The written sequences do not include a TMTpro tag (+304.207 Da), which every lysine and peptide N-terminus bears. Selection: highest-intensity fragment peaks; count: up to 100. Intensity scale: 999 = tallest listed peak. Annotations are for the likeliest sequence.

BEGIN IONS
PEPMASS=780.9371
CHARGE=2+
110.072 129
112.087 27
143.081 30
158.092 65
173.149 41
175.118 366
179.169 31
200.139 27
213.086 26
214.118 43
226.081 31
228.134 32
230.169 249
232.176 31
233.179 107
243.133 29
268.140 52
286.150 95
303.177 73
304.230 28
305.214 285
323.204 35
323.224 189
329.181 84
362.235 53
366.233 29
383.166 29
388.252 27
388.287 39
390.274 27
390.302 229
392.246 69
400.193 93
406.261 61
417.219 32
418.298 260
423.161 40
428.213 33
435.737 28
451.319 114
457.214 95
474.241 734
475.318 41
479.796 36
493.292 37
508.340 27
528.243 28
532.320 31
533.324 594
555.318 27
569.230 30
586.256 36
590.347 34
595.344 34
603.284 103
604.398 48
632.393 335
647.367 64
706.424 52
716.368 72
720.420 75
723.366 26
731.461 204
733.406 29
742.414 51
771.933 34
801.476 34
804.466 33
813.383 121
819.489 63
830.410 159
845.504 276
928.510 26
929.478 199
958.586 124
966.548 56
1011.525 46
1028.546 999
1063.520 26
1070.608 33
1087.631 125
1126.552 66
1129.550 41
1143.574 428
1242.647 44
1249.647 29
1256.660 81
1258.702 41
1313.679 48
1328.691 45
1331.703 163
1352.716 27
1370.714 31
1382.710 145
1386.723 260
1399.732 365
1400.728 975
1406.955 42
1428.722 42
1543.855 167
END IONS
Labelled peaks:
- y(1) +R, 175.118
- y(2) +Q, 303.177
- y(3) +N, 417.219
- y(4) +G, 474.241
- y(5) +E, 603.284
- y(6) +L, 716.368
- y(7) +N, 830.410
- y(8) +V, 929.478
- y(9) +V, 1028.546
- y(10) +D, 1143.574
- b(1) +I, 418.298
- b(2) +D, 533.324
- b(3) +V, 632.393
- b(4) +V, 731.461
- b(5) +N, 845.504
- b(6) +L, 958.586
- b(7) +E, 1087.631
- b(9) +GN, 1258.702
- y(1)-NH3, 158.092
- y(2)-NH3, 286.150
- y(3)-NH3, 400.193
- y(4)-NH3, 457.214
- y(5)-NH3, 586.256
- y(7)-NH3, 813.383
- y(9)-NH3, 1011.525
- y(10)-NH3, 1126.552
- b(7)-NH3, 1070.608
- a(1), 390.302
- a(3), 604.398
- parent-H2O²⁺, 771.933
- internal-NL-CO, 200.139
- internal-VN, 214.118
- internal-NL, 228.134
- internal-LE, 243.133
- internal-DVVN, 428.213
- imm. R-NH3, 112.087
- intact tag, 305.214
Top hit: IDVVNLEGNQR
Confidence: high, 99%
Modifications: only the fixed ones | Precursor mass error: +0.3 ppm | Share of listed intensity explained: 57% | Cleavages seen: 10 of 10 | From protein: Low-density lipoprotein receptor-related protein 2 (Lrp2, A2ARV4) | Protein's organism: Mus musculus | Precursor neutral mass: 1559.860 Da | Order taken from the database: none

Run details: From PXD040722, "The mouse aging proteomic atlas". organism=Mus musculus. Sample conditions: strain: C57BL/6J; genotype: wild type; mixed in run: ages 6, 15, 24 and 30 months. Proteins were subjected to digestion with trypsin. For these measurements the instrument was Orbitrap Fusion Lumos.